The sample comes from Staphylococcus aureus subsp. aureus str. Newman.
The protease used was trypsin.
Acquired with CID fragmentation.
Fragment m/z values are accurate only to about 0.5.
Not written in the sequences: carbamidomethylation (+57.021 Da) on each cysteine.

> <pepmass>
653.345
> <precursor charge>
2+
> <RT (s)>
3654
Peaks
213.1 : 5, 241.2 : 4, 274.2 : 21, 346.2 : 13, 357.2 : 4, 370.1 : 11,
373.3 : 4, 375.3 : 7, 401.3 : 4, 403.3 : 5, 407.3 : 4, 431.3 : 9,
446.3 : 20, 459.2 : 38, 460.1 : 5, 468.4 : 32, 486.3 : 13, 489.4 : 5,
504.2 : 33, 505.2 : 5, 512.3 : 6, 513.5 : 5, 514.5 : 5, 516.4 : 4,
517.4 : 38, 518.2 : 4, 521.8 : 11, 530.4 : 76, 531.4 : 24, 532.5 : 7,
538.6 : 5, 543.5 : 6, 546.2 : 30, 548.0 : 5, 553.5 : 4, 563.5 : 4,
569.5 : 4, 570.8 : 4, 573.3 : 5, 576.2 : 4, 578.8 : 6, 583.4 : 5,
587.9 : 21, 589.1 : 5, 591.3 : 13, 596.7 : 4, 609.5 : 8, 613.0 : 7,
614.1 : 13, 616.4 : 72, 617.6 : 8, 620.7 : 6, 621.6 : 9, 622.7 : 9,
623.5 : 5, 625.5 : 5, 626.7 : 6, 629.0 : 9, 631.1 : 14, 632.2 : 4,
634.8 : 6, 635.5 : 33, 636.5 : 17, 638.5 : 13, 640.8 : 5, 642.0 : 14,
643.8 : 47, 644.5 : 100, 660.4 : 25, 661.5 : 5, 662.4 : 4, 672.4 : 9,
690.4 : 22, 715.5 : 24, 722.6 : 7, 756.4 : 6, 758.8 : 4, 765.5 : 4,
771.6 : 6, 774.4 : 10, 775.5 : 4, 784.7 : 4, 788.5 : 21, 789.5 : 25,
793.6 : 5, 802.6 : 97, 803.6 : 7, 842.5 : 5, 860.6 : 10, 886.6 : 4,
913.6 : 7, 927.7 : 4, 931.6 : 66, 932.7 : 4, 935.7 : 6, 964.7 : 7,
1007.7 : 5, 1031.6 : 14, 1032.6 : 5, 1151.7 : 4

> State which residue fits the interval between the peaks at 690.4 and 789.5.
gap=99.1; residue=valine (V); residue mass=99.1

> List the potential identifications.
#1 MDKESVVASLAR (prob. 99%)

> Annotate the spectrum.
357.2 = b3-H2O; 375.3 = b3; 446.3 = y4; 486.3 = b4-H2O; 504.2 = b4; 505.2 = b4 iso1; 517.4 = y5; 518.2 = y5 iso1; 530.4 = y10²⁺; 573.3 = b5-H2O; 587.9 = y11²⁺; 591.3 = b5; 616.4 = y6; 617.6 = y6 iso1; 644.5 = precursor-H2O²⁺; 672.4 = b6-H2O; 690.4 = b6; 715.5 = y7; 789.5 = b7; 802.6 = y8; 803.6 = y8 iso1; 842.5 = b8-H2O; 860.6 = b8; 913.6 = y9-H2O; 931.6 = y9; 932.7 = y9 iso1

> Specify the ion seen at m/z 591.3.
That's b5 at m/z 591.3, in other words the first 5 residues (MDKES), charge 1+.

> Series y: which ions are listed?
y4, y5, y6, y7, y8, y9, y10 and y11.

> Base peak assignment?
The peak at m/z 644.5 belongs to precursor-H2O²⁺, i.e. the whole peptide after loss of water.

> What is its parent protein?
Uncharacterized protein (BN1321_50033, A0A068DV97), residues 1 to 12; it is shared, with other genes numbering 4.